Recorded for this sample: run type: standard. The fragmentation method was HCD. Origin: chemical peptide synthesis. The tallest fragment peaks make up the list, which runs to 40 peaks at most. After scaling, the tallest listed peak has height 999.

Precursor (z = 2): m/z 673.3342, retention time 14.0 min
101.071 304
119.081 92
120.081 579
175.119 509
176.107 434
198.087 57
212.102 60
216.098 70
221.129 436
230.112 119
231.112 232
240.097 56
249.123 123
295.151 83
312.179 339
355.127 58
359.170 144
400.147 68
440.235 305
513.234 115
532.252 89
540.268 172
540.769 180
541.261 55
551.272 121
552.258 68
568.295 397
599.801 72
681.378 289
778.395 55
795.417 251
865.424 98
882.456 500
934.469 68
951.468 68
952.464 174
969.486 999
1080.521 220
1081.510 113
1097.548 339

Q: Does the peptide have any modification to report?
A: No reportable modification.

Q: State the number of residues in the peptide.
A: Its length is 11 residues.

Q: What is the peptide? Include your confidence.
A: FTQSSNLQQHR (firm)

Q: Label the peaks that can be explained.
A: y1 (175.119) | y2 (312.179) | y3 (440.235) | y4 (568.295) | y5 (681.378) | y6 (795.417) | y7 (882.456) | y8 (969.486) | y9 (1097.548) | y10++ (599.801) | b2 (249.123) | y2-NH3 (295.151) | y4-NH3 (551.272) | y6-NH3 (778.395) | y7-NH3 (865.424) | y8-H2O (951.468) | y8-NH3 (952.464) | y9-NH3 (1080.521) | y9-H2O++ (540.268) | b2-H2O (231.112) | b3-H2O (359.170) | a2 (221.129) | QS-H2O internal (198.087) | TQ-H2O internal (212.102) | QS internal (216.098) | TQ internal (230.112) | imm. Q (101.071) | imm. F (120.081) | y9-H2O++ isotope (540.769)

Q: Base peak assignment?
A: Peak m/z 969.486 -> y8: the last 8 residues (SSNLQQHR), charge 1+.

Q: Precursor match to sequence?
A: We calculate m/z 673.3340, so the error is +0.3 ppm.

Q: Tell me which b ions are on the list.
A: b2.